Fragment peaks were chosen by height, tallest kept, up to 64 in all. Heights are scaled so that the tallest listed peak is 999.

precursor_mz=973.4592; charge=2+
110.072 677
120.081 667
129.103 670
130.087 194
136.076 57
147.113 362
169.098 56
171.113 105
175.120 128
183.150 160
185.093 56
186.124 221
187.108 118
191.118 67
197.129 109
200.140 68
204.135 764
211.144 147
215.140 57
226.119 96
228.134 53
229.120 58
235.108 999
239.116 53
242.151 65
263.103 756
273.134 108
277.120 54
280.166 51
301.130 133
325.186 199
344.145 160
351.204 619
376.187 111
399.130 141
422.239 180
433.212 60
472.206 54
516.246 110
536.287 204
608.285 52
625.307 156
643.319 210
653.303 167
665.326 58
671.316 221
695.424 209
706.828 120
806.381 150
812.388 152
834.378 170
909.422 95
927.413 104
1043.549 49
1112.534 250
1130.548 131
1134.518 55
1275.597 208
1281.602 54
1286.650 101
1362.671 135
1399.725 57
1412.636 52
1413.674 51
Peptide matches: {"DFLGTHYGKDFENAFGK": "99%"}
Modified residues: none; Molecular formula: C90H124N22O27; Calculated mass: 1944.9006 Da; Error: +1.7 ppm; Matched intensity: 78%; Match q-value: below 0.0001; Protein: Mitochondrial carrier protein (NCU03561, Q1K4V9); Protein positions: 102-118; Species: Neurospora crassa
Fragment matches: 110.072 imm(H), 120.081 imm(F), 129.103 y1-H2O+, 130.087 y1-NH3+, 136.076 imm(Y), 147.113 y1+, 171.113 int(LG), 186.124 y2-H2O+, 187.108 y2-NH3+, 204.135 y2+, 235.108 a2+, 239.116 int(TH), 263.103 b2+, 273.134 int(HY-CO), 277.120 int(FE), 301.130 int(HY), 351.204 y3+, 376.187 b3+, 422.239 y4+, 433.212 b4+, 516.246 b5-H2O+, 536.287 y5+, 643.319 a6+, 653.303 b6-H2O+, 665.326 y6+, 671.316 b6+, 706.828 y12++, 806.381 a7+, 812.388 y7+, 834.378 b7+, 909.422 y8-H2O+, 927.413 y8+, 1112.534 y10+, 1134.518 b10+, 1275.597 y11+, 1281.602 b11+, 1412.636 y12+

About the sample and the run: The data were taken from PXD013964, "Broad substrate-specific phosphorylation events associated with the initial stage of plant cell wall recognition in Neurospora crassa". The sample originates from Neurospora crassa. Recorded for this sample: strain: FGSC 2489; genotype: wild type; medium: Vogel's salts, pre-grown on 2% sucrose; treatment: cellobiose; dose: 0.5%; time: 2 minute. The peptides result from digestion with trypsin. The mass spectrometer used for acquisition was Q Exactive.